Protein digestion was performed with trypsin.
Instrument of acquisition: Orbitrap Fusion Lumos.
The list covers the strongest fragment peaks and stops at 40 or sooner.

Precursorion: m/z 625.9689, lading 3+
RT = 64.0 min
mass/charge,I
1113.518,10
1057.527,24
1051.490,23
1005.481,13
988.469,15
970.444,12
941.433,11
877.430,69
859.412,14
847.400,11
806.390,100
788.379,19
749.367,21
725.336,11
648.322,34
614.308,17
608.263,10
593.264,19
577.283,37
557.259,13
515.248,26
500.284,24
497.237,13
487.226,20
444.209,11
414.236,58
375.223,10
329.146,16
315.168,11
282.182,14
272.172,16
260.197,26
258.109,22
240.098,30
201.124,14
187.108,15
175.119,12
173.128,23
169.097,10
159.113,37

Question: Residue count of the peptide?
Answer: 18 residues in total.

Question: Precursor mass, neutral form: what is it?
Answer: Mass (neutral) 1874.885 Da, computed as (m/z − 1.00728) × 3.

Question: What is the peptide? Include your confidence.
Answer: SVQEAVEQQAGTASDDLK
Confidence in the match: 0.99

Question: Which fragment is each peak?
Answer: 806.390 is y8 | 877.430 is y9 | 159.113 is a2 | 577.283 is y5 | 648.322 is y6 | 240.098 is int(QE-H2O) | 515.248 is b5 | 260.197 is y2 | 258.109 is int(QE) | 749.367 is y7 | 788.379 is y8-H2O | 614.308 is b6 | 329.146 is int(QEA) | 187.108 is b2 | 988.469 is y10-NH3 | 859.412 is y9-H2O | 1005.481 is y10 | 497.237 is b5-H2O | 444.209 is b4 | 725.336 is b7-H2O | 315.168 is b3 | 169.097 is b2-H2O | 375.223 is y3

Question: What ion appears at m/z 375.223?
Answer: At m/z 375.223: y3, corresponding to the last 3 residues (DLK), charge 1+.

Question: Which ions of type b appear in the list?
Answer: b2, b3, b4, b5 and b6.

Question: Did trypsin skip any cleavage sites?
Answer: No.

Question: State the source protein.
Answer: Apolipophorin-III (g.8999, A0A1B6G7A4, Cuerna arida), residues 140 to 157.